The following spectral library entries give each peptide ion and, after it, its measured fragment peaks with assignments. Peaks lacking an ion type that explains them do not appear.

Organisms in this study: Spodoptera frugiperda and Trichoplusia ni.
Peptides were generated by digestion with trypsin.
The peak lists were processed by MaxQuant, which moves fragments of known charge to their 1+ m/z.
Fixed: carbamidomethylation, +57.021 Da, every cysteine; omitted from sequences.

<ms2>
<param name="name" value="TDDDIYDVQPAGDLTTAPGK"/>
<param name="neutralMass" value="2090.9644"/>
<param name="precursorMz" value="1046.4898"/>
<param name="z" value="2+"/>
<mz>301.1870 447.1358 1027.5422 217.0820 532.2253 1138.5771 341.1454 372.2242 560.2189 332.1089 136.0757 429.1246 346.0880 574.3213 473.2726 204.1345 147.1129 344.1451 1532.7594 687.4049 542.2092 1369.7007 201.1234 392.1817 279.0977 859.4523 454.2309 129.1024 555.2776 459.1719 507.2096 189.0872 378.1654 229.1177 231.0611 1137.5929 169.0974 314.0979 1009.5235 228.1340 705.2692</mz>
<int>100 90 90 31 31 30 30 24 22 22 20 20 19 14 14 14 14 13 13 13 13 12 12 11 11 11 10 10 10 9 8 8 8 7 7 7 6 6 6 6 6</int>
<ann>"y3" "b4" "y11" "b2" "a5" "y12-NH3" "int PAGD" "y4" "b5" "b3" "Imm-Y" "b4-H2O" "int DDD" "y6" "y5" "y2" "y1" "int DDI" "y15" "y7" "b5-H2O" "y14" "int DI-CO" "int DIY" "int YD" "y9" "int PAGDL" "y1-H2O" "int PAGDLT" "int DDDI" "int DDIY" "a2" "int YDV" "int DI" "int DD" "y12-H2O" "int PA" "b3-H2O" "y11-H2O" "int VQ" "b6-H2O"</ann>
</ms2>
Probability: 99%

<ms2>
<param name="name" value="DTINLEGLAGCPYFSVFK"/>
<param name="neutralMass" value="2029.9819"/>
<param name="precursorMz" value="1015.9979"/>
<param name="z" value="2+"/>
<mz>887.4683 228.1344 1104.5197 312.1543 480.2816 1175.5577 294.1812 217.0815 444.2087 627.3502 200.1394 1345.6565 261.1238 408.1909 1474.7076 120.0813 147.1128 557.2971 129.1025 136.0759 189.0878 330.1657 1047.5015 233.1291 426.1982 215.1391 199.0718 427.1855 187.1443 357.1752 495.2256 300.1561 243.1343 393.2493 130.0860 668.3234 197.1284 540.2665 726.3311 414.1983 341.2177 133.0430 218.0598</mz>
<int>100 96 88 72 62 62 53 47 45 43 40 36 32 29 29 29 28 28 26 23 22 22 21 19 18 16 16 15 15 15 15 14 14 13 12 12 12 11 10 10 10 10 10</int>
<ann>"y7" "int IN" "y9" "b3-H2O" "y4" "y10" "y2" "b2" "b4" "y5" "int IN-CO" "y12" "int PY" "int PYF" "y13" "Imm-F" "y1" "b5" "y1-H2O" "Imm-Y" "a2" "b3" "y8" "int PY-CO" "b4-H2O" "int TI" "b2-H2O" "b4-NH3" "int TI-CO" "int NLE" "int PYFS" "int LEG" "int LE" "y3" "y1-NH3" "b6-H2O" "int TI-H2O" "b5-NH3" "b7-NH3" "int NLEG" "int INL" "Imm-C(cam)" "int GC"</ann>
</ms2>
Probability: 99%

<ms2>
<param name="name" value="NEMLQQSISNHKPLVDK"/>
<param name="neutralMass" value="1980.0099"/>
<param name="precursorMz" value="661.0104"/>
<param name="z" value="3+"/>
<mz>244.0928 571.3453 216.0980 1476.7830 129.1024 375.1333 147.1128 262.1392 1348.7194 226.0824 1237.6882 1037.5729 110.0716 201.1235 130.0865 1606.8901 361.2073 242.1497 699.4391 185.1646 211.1438 425.2393 183.1132 358.1068 266.1613 173.1289 213.1598 674.3698 467.2363 836.5029</mz>
<int>100 72 71 51 45 44 40 39 36 36 32 30 24 23 20 20 19 18 18 13 12 10 10 10 9 9 8 8 8 8</int>
<ann>"b2" "y5" "a2" "y13-NH3" "y1-H2O" "b3" "y1" "y2" "y12-NH3" "b2-H2O" "y11" "y9" "Imm-H" "int SI" "y1-NH3" "y14" "y3" "int LQ" "y6" "int LV-CO" "int PL" "int PLVD" "int SI-H2O" "b3-NH3" "int HK" "int SI-CO" "int LV" "y12-H2O^2" "int SNHK" "y7"</ann>
</ms2>
Probability: 99%

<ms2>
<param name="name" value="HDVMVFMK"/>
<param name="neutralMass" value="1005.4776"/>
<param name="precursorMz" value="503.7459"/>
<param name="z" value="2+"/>
<mz>110.0716 120.0810 147.1128 253.0931 129.1024 130.0864 582.2701 483.2018 352.1612 278.1532 346.1428 425.2214 231.1151 334.1503 729.3377 554.2753 445.2103 215.1027 203.1194 869.4253 701.3441 455.2071 378.1845 330.1842 524.2910 754.4000 260.1425 235.0834 655.3276 247.1439 564.2618</mz>
<int>100 52 45 40 39 37 32 31 23 19 16 13 11 11 11 11 8 6 6 5 5 4 4 4 3 3 3 3 3 3 2</int>
<ann>"Imm-H" "Imm-F" "y1" "b2" "y1-H2O" "y1-NH3" "b5" "b4" "b3" "y2" "int DVM" "y3" "int VM" "b3-H2O" "b6" "a5" "int DVMV" "int DV" "int VM-CO" "y7" "a6" "a4" "int MVF" "int VMV" "y4" "y6" "y2-H2O" "b2-H2O" "y5" "int VF" "b5-H2O"</ann>
</ms2>
Probability: 99%